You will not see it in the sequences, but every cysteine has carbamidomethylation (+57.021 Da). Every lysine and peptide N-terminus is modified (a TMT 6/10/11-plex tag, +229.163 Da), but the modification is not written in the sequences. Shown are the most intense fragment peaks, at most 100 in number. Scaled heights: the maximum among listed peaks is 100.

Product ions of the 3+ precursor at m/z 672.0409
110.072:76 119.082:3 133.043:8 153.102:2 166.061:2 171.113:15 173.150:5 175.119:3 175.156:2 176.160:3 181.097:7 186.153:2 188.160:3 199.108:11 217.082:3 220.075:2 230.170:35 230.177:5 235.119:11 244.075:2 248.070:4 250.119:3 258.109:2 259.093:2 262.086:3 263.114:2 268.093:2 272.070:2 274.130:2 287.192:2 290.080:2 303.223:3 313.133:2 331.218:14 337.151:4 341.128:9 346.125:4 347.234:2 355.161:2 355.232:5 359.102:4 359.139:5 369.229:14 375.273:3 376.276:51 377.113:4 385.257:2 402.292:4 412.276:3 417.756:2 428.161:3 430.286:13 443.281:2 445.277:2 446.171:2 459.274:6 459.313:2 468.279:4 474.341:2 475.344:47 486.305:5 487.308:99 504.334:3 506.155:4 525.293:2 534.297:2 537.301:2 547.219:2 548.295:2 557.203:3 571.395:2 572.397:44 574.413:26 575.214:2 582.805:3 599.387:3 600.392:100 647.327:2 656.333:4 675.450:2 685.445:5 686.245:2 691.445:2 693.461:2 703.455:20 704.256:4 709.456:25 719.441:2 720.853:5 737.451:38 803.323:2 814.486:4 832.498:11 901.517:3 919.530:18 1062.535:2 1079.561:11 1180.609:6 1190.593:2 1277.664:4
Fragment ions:
110.072: immonium H
133.043: immonium C(cam)
171.113: GI internal
181.097: PT-H2O internal
199.108: PT internal
217.082: SE internal
220.075: CS-CO internal
230.170: cleaved tag
235.119: HP internal
244.075: TC-H2O internal
248.070: CS internal
259.093: EE internal
262.086: TC internal
303.223: a1
331.218: b1
341.128: PTC-H2O internal
346.125: SEE internal
359.102: CSE-H2O internal
359.139: PTC internal
369.229: b5 2+
376.276: y1
377.113: CSE internal
402.292: a2
412.276: b2-H2O
417.756: b6 2+
430.286: b2
446.171: PTCS internal
459.274: b7-H2O 2+
459.313: a3
468.279: b7 2+
475.344: y2
487.308: b3
506.155: CSEE internal
548.295: b8 2+
572.397: a4
574.413: y3
575.214: PTCSE internal
582.805: b9-H2O 2+
600.392: b4
647.327: b10-H2O 2+
656.333: b10 2+
685.445: y4-H2O
703.455: y4
704.256: PTCSEE internal
709.456: a5
719.441: b5-H2O
720.853: b11 2+
737.451: b5
814.486: y5-H2O
832.498: y5
901.517: y6-H2O
919.530: y6
1062.535: y7-NH3
1079.561: y7
1180.609: y8
1277.664: y9
Best hit: TVGIHPTCSEEVVK - 99%
Calculated mass: 2013.0971 Da
Precursor mass error: +1.9 ppm
Explained intensity: 89%
Bonds covered: 13 of 13
Protein: Thioredoxin reductase 2, mitochondrial (TXNRD2, Q9NNW7)
Residues: 493-506
Species: Homo sapiens

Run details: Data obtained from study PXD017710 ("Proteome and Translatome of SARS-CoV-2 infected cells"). Taxonomy: Homo sapiens. Sample conditions: run type: fraction series; material: cells; fraction: 7. Digestion: trypsin. Instrument: Q Exactive HF (fragmentation by HCD).